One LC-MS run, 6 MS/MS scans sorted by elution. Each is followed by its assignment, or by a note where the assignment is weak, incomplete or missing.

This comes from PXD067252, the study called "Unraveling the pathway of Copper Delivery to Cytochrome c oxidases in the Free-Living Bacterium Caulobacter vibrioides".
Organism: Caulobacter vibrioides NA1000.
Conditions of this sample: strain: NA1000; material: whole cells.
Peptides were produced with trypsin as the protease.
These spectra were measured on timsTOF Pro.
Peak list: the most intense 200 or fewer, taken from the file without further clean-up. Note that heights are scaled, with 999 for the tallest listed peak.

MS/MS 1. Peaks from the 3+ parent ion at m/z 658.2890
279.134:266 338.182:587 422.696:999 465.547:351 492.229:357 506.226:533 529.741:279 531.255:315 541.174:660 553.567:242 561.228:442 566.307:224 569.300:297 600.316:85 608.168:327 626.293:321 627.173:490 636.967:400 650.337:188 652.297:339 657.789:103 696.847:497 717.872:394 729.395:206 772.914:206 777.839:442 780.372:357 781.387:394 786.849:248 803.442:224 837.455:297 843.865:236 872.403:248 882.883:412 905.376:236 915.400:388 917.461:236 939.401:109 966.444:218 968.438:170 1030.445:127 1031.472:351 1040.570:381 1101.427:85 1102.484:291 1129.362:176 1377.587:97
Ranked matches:
1) HAAEKDGYADAMM[Oxidation]LDYR	0.55
2) HAAEKDGYADAM[Oxidation]MLDYR	0.35
Marked peaks, taking the likeliest candidate:
338.182 → y2+ +YR
422.696 → y6++
915.400 → y7+ +A
1030.445 → y8+ +D
882.883 → y15++
652.297 → b6+
872.403 → b8+ +GY
529.741 → b10++ +AD
780.372 → y6-CH4SO+

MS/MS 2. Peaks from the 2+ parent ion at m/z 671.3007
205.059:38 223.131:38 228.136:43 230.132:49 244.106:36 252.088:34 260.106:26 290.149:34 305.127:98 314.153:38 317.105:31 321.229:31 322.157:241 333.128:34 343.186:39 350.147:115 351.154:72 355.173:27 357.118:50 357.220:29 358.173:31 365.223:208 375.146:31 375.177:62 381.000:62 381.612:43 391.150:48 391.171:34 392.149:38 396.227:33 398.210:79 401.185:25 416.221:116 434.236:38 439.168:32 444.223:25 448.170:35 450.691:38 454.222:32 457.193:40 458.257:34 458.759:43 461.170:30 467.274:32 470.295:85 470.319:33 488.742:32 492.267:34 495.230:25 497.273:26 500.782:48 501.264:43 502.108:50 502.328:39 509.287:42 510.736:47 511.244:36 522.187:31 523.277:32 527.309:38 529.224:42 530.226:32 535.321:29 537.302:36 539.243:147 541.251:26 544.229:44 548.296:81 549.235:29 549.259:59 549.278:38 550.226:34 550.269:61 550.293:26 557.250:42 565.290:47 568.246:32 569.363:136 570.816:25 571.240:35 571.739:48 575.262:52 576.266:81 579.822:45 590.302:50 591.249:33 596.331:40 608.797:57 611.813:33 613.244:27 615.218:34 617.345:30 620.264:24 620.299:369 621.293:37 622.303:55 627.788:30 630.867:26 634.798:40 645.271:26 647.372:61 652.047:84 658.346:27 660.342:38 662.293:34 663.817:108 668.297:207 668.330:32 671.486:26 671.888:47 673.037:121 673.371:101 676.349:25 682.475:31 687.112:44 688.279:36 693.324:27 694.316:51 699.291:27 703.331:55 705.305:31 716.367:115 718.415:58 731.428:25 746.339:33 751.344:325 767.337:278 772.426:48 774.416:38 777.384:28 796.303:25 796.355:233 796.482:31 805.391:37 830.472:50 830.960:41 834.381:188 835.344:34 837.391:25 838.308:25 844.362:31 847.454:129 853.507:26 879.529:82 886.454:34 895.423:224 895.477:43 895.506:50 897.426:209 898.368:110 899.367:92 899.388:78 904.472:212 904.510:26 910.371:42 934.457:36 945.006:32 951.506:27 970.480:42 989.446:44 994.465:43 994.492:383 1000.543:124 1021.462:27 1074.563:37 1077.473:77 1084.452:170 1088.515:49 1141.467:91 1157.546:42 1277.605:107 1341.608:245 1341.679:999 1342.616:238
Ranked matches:
1) SLGWMM[Oxidation]ADSTAR	0.90
Marked peaks:
434.236 → y4+
549.259 → y5+ +D
620.299 → y6+ +A
767.337 → y7+ +M[Oxidation]
898.368 → y8+ +M
1084.452 → y9+ +W
1141.467 → y10+ +G
571.240 → y10++
627.788 → y11++ +L
444.223 → b4+
575.262 → b5+ +M
416.221 → y4-H2O+
703.331 → y7-CH4SO+
1077.473 → y10-CH4SO+
539.243 → y10-CH4SO++
557.250 → b5-H2O+
844.362 → b8-CH4SO+
662.293 → parent-H2O++
571.739 → y10++ isotope
899.367 → y8+ isotope

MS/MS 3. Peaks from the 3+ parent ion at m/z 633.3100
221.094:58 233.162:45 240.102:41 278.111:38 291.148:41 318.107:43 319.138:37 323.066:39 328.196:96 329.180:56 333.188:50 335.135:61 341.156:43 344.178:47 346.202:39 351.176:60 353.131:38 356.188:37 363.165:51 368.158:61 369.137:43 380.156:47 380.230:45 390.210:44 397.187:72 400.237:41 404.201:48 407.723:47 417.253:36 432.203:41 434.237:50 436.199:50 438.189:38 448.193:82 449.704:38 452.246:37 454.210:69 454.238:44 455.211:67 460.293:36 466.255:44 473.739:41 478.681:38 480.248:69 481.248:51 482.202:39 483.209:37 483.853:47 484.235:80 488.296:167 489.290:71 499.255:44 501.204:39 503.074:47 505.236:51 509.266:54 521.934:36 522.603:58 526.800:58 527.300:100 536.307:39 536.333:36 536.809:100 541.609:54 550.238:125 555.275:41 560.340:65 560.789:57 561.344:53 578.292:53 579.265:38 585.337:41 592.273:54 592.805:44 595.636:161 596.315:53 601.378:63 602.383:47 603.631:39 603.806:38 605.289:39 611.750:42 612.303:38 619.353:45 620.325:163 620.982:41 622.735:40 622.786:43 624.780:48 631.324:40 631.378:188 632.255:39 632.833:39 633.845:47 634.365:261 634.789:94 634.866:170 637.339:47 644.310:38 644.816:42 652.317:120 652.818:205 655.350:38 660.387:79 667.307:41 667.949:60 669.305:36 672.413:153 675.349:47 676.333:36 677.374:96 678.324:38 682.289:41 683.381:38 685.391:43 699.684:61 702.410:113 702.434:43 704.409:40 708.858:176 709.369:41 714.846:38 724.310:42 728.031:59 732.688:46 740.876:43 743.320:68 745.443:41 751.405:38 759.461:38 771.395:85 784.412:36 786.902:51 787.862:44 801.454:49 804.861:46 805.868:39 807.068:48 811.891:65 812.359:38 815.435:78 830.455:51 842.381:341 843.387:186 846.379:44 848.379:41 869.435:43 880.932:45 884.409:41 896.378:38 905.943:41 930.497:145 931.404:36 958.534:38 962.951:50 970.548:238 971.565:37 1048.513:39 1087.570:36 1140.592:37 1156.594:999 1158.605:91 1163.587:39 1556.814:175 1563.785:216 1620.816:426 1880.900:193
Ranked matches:
1) GGYGFLM[Oxidation]PEEEALANRK	0.99
Marked peaks:
417.253 → y3+ +NRK
488.296 → y4+ +A
601.378 → y5+ +L
672.413 → y6+ +A
801.454 → y7+ +E
930.497 → y8+ +E
1156.594 → y10+ +PE
652.317 → y11++ +M[Oxidation]
708.858 → y12++ +L
1563.785 → y13+ +F
1620.816 → y14+ +G
278.111 → b3+ +GGY
335.135 → b4+ +G
482.202 → b5+ +F
328.196 → y6-NH3++
1556.814 → y14-CH4SO+
678.324 → b7-CH4SO+
724.310 → b7-H2O+
454.210 → a5+
368.158 → YGF internal
669.305 → PEEEAL internal
602.383 → y5+ isotope

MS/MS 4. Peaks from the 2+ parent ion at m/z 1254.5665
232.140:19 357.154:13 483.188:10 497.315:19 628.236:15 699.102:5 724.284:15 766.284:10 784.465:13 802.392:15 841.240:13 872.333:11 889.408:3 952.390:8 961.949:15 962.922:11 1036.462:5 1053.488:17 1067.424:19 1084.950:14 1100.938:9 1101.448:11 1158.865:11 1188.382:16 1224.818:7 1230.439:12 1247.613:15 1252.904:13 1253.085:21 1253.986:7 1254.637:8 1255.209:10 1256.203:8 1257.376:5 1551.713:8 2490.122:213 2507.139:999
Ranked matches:
1) QLC[Carbamidomethyl]DEHGVLLIYDEVQC[Carbamidomethyl]GM[Oxidation]GR	0.60
Marked peaks:
232.140 → y2+ +GR
724.284 → y6+
952.390 → y8+ +EV
1067.424 → y9+ +D
1551.713 → y13-H2O+
628.236 → b5-H2O+
766.284 → b6-NH3+

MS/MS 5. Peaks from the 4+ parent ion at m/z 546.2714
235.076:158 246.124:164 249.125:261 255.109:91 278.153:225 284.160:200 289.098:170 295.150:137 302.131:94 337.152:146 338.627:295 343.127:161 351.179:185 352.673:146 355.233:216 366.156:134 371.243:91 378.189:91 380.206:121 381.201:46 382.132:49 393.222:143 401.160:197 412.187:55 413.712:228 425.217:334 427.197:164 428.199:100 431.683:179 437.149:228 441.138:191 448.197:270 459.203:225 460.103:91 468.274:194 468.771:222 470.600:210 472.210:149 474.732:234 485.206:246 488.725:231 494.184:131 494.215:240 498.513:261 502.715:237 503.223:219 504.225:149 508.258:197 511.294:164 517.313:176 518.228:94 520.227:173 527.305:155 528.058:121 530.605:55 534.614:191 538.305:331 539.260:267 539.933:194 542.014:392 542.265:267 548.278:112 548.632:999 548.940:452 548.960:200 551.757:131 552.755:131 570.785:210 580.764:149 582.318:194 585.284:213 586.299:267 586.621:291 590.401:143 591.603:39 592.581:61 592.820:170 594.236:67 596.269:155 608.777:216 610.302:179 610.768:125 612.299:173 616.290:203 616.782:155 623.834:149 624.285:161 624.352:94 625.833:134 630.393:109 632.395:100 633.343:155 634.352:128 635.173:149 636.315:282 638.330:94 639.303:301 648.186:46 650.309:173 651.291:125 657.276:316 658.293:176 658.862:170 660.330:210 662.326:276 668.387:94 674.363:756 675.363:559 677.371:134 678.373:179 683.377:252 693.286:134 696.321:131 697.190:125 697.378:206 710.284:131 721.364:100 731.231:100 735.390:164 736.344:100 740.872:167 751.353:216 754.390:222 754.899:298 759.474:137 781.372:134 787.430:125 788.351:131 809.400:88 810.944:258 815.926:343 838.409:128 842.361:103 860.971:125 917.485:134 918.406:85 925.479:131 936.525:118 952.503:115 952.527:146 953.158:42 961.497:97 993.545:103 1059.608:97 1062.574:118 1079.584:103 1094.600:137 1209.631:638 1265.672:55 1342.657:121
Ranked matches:
1) AGGHM[Oxidation]NHPVSVQLYHLFMK	0.90
Marked peaks:
278.153 → y2+ +MK
425.217 → y3+ +F
538.305 → y4+ +L
1079.584 → y8+
1265.672 → y10+ +SV
633.343 → y10++
459.203 → b9++
502.715 → b10++ +S
616.290 → b12++ +VQ
586.621 → b16+++
674.363 → y11-NH3++
520.227 → b6-CH4SO+
401.160 → b8-NH3++
494.215 → b10-NH3++
542.014 → parent-NH3++++
542.265 → parent-NH3++++ isotope

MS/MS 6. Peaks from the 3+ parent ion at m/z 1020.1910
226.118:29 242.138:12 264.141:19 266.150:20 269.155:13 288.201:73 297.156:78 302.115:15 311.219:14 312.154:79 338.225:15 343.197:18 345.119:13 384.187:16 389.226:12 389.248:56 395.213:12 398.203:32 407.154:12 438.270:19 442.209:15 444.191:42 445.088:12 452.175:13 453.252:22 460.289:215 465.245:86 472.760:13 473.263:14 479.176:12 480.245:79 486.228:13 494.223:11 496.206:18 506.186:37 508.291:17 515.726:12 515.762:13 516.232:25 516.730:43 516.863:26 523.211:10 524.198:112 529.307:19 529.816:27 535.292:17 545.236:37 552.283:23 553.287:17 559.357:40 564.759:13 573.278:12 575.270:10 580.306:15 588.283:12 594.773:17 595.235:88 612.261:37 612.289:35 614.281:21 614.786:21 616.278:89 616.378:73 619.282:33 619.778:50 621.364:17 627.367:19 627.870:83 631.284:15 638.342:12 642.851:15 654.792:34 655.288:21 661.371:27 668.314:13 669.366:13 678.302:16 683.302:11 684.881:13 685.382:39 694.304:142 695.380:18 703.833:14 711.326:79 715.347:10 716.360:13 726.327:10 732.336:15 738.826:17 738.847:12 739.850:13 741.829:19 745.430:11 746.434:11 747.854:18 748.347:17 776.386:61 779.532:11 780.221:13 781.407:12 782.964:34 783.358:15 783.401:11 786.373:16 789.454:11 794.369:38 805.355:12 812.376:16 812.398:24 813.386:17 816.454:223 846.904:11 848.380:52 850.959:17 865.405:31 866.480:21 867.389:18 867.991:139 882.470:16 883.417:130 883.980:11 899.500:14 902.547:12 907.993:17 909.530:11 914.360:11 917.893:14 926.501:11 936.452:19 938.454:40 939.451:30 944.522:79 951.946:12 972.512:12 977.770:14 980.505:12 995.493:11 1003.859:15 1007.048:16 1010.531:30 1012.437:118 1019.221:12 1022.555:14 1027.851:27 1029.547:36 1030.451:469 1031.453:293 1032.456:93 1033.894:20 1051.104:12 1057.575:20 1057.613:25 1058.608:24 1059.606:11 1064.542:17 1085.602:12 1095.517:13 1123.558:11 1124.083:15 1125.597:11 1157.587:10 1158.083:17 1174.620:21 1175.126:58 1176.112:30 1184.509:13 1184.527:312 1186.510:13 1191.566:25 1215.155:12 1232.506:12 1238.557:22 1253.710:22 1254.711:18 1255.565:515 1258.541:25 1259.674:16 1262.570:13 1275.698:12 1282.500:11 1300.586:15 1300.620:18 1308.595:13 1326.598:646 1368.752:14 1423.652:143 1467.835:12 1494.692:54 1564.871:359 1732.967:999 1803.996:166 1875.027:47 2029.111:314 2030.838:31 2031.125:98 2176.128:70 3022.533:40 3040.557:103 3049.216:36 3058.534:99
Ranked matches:
1) QPEDAAVTAM[Oxidation]PGAAPAPVDPVLQAEGVATLR	0.98
Marked peaks:
288.201 → y2+ +LR
389.248 → y3+ +T
460.289 → y4+ +A
559.357 → y5+ +V
616.378 → y6+ +G
816.454 → y8+ +AE
944.522 → y9+ +Q
472.760 → y9++
1057.613 → y10+ +L
529.307 → y10++
1253.710 → y12+ +PV
627.367 → y12++
1368.752 → y13+ +D
684.881 → y13++
1564.871 → y15+ +PV
1732.967 → y17+ +PA
1803.996 → y18+ +A
1875.027 → y19+ +A
2029.111 → y21+ +PG
2176.128 → y22+ +M[Oxidation]
1124.083 → y23++ +A
1174.620 → y24++ +T
1259.674 → y26++ +AV
226.118 → b2+ +QP
612.261 → b6+
711.326 → b7+ +V
812.376 → b8+ +T
883.417 → b9+ +A
1030.451 → b10+ +M[Oxidation]
1184.527 → b12+ +PG
1255.565 → b13+ +A
1326.598 → b14+ +A
1423.652 → b15+ +P
1494.692 → b16+ +A
926.501 → y9-H2O+
1215.155 → y25-H2O++
452.175 → b4-H2O+
523.211 → b5-H2O+
524.198 → b5-NH3+
595.235 → b6-NH3+
694.304 → b7-NH3+
794.369 → b8-H2O+
865.405 → b9-H2O+
1012.437 → b10-H2O+
1191.566 → b13-CH4SO+
1308.595 → b14-H2O+
266.150 → PAP internal
297.156 → PGAA internal
302.115 → M[Oxidation]PG internal
312.154 → PVD internal
343.197 → AAVT internal
438.270 → PVLQ internal
465.245 → PGAAPA internal
480.245 → PAPVD internal
621.364 → PVDPVL internal
473.263 → y9++ isotope
1031.453 → b10+ isotope
1032.456 → b10+ 2nd isotope
1058.608 → y10+ isotope
1059.606 → y10+ 2nd isotope
1175.126 → y24++ isotope
1254.711 → y12+ isotope